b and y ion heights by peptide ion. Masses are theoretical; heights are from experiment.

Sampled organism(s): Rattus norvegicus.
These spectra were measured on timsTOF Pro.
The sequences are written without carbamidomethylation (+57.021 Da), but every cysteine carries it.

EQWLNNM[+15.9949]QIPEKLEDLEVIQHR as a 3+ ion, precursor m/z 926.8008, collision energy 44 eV
258.108,237 <b2>;312.178,460 <y2>;
440.236,855 <y3>;444.188,223 <b3>;
553.320,597 <y4>;557.272,999 <b4>;
652.389,589 <y5>;671.315,474 <b5>;
690.386,223 <y11 2+>;781.432,323 <y6>;
785.358,474 <b6>;803.433,834 <y13 2+>;
859.975,395 <y14 2+>;894.516,374 <y7>;
924.005,575 <y15 2+>;932.393,288 <b7>;
942.943,431 <b15 2+>;997.522,381 <y16 2+>;
1009.543,230 <y8>;1054.544,79 <y17 2+>;
1064.007,568 <b17 2+>;1111.565,661 <y18 2+>;
1138.585,453 <y9>;1168.107,402 <y19 2+>;
1170.083,359 <b19 2+>;1173.536,474 <b9>;
1251.669,309 <y10>;1261.147,187 <y20 2+>;
1270.589,280 <b10>;1302.642,316 <b21 2+>;
1399.631,302 <b11>;1605.859,323 <y13>

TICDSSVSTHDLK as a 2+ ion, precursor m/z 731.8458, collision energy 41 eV
490.197,999 <b4>;512.283,654 <y4>;
613.330,500 <y5>;700.362,856 <y6>;
799.431,820 <y7>;850.361,404 <b8>;
886.463,606 <y8>;973.495,500 <y9>;
1088.522,856 <y10>;1203.495,428 <b11>;
1248.552,606 <y11>

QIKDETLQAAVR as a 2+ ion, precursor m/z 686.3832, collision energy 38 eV
345.224,640 <y3>;416.262,630 <y4>;
485.272,621 <b4>;544.320,242 <y5>;
657.404,514 <y6>;758.452,116 <y7>;
828.446,999 <b7>;887.495,407 <y8>;
1002.521,786 <y9>;1130.616,369 <y10>

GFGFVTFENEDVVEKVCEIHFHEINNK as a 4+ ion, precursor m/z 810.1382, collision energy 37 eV
262.119,666 <b3>;409.187,813 <b4>;
488.283,578 <y4>;640.823,999 <y10 2+>;
754.384,245 <y6>;834.420,539 <y13 2+>;
898.941,646 <y14 2+>;899.438,715 <b16 2+>;
998.009,676 <y16 2+>;1055.523,774 <y17 2+>;
1177.066,392 <y19 2+>;1241.587,196 <y20 2+>;
1242.581,774 <b21 2+>

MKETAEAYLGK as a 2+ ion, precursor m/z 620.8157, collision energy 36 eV
204.134,113 <y2>;260.143,523 <b2>;
317.218,220 <y3>;389.185,421 <b3>;
480.282,626 <y4>;490.233,99 <b4>;
551.319,391 <y5>;561.270,151 <b5>;
680.361,293 <y6>;690.313,36 <b6>;
751.398,308 <y7>;761.350,86 <b7>;
852.446,799 <y8>;924.413,154 <b8>;
981.489,999 <y9>;1037.497,159 <b9>;
1094.519,133 <b10>;1109.584,138 <y10>

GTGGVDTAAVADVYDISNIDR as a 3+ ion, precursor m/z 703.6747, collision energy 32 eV
372.188,726 <b5>;487.215,490 <b6>;
517.273,735 <y4>;604.305,999 <y5>;
717.389,792 <y6>;832.416,895 <y7>

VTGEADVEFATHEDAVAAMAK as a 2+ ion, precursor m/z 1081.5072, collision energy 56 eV
349.190,999 <y3>;420.228,877 <y4>;
491.265,488 <y5>;573.251,333 <b6>;
590.333,755 <y6>;661.370,744 <y7>;
672.320,511 <b7>;801.362,100 <b8>;
905.440,866 <y9>;948.431,921 <b9>;
1019.468,155 <b10>;1042.499,366 <y10>;
1143.546,544 <y11>;1214.583,555 <y12>;
1361.652,189 <y13>;1386.617,877 <b13>;
1490.694,233 <y14>

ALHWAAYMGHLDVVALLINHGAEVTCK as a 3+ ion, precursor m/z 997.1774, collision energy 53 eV
322.187,232 <b3>;408.191,91 <y3>;
507.260,656 <y4>;508.235,807 <y9 2+>;
508.267,605 <b4>;564.777,706 <y10 2+>;
579.304,525 <b5>;626.308,908 <b11 2+>;
636.302,616 <y5>;650.341,414 <b6>;
683.822,717 <b12 2+>;733.356,737 <b13 2+>;
762.914,535 <y14 2+>;764.361,212 <y7>;
782.890,656 <b14 2+>;813.404,202 <b7>;
818.409,575 <b15 2+>;874.951,999 <b16 2+>;
901.420,383 <y8>;931.493,484 <b17 2+>;
944.445,414 <b8>;988.035,575 <b18 2+>;
995.033,616 <y18 2+>;1001.466,434 <b9>;
1015.463,555 <y9>;1023.544,434 <y19 2+>;
1138.525,373 <b10>;1170.596,494 <y21 2+>;
1206.114,141 <y22 2+>;1241.631,434 <y11>;
1241.633,676 <y23 2+>;1242.136,373 <b23 2+>;
1334.672,494 <y24 2+>;1342.194,636 <b25 2+>